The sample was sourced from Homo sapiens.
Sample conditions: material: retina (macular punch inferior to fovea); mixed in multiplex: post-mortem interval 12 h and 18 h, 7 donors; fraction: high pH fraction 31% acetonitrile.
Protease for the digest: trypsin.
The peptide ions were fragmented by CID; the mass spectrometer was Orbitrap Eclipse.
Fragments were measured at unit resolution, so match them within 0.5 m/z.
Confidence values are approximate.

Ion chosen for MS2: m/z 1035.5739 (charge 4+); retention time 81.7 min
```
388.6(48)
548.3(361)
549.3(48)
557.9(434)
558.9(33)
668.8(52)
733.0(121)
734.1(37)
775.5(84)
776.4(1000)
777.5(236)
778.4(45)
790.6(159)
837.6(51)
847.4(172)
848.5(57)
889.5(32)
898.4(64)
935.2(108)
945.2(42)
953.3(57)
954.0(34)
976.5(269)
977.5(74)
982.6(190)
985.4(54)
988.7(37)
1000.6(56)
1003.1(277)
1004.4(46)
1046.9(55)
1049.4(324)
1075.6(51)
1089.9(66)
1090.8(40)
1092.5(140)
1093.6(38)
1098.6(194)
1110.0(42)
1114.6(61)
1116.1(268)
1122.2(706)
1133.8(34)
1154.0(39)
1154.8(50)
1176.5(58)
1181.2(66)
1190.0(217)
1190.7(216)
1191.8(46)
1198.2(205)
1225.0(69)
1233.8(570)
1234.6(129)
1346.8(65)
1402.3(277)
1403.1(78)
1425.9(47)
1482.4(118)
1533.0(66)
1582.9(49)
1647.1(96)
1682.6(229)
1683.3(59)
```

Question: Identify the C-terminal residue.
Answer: Lysine, i.e. K.

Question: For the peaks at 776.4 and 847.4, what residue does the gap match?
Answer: Between the peaks lies a gap of 71.0, matching alanine (A), for which the residue mass is 71.0.

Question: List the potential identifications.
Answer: [TMTpro]-K[TMTpro]YTLPPGVDPTQVSSSLSPEGTLTVEAPMPK[TMTpro] [99%]

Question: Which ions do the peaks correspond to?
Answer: 548.3 is y2, 549.3 is y2+i, 557.9 is b4(2+), 733.0 is b8(2+), 776.4 is y4, 777.5 is y4+i, 790.6 is b9(2+), 837.6 is y13(2+), 847.4 is y5, 848.5 is y5+i, 889.5 is b11(2+), 976.5 is y6, 977.5 is y6+i, 1003.1 is b13(2+), 1075.6 is y7, 1114.6 is b4, 1133.8 is b16(2+), 1176.5 is y8, 1190.0 is b17(2+), 1233.8 is b18(2+), 1346.8 is b20(2+), 1425.9 is b22(2+), 1482.4 is b23(2+), 1533.0 is b24(2+), 1647.1 is b26(2+), 1682.6 is b27(2+)